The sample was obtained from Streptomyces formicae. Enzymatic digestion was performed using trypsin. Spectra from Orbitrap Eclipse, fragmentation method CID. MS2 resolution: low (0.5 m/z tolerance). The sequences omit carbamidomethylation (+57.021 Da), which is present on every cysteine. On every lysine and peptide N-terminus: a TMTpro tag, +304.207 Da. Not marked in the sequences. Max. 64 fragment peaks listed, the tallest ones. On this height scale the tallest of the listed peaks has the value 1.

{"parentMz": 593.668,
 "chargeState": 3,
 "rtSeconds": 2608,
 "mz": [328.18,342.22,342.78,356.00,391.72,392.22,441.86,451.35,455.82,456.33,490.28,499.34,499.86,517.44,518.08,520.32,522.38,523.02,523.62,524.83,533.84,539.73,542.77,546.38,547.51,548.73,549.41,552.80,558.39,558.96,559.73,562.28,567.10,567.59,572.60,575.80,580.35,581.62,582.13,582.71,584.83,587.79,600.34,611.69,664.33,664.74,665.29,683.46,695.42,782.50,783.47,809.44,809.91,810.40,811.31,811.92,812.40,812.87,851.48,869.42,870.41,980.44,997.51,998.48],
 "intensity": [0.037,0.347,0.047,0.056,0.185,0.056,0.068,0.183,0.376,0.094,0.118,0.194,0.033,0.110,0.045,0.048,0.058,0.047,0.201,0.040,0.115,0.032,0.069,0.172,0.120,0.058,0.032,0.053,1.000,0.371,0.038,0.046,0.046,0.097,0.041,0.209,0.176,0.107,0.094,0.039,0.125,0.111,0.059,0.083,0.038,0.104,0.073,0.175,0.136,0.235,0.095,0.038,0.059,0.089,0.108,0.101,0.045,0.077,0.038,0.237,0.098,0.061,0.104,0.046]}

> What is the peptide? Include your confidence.
VAAHVQSSDEK (prob. 0.99)

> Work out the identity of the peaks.
451.35 [y1], 580.35 [y2], 695.42 [y3], 869.42 [y5], 546.38 [b3], 683.46 [b4], 342.22 [b4 2+], 455.82 [b6 2+], 542.77 [b8 2+], 600.34 [b9 2+], 664.74 [b10 2+], 851.48 [y5-H2O], 533.84 [b8-H2O 2+], 391.72 [b5 2+ or y4 2+], 490.28 [b7-H2O 2+ or y6-H2O 2+], 499.34 [b7 2+ or y6 2+], 782.50 [b5 or y4], 997.51 [y6 or b7], 587.79 [prec-H2O 3+], 870.41 [y5 isotope]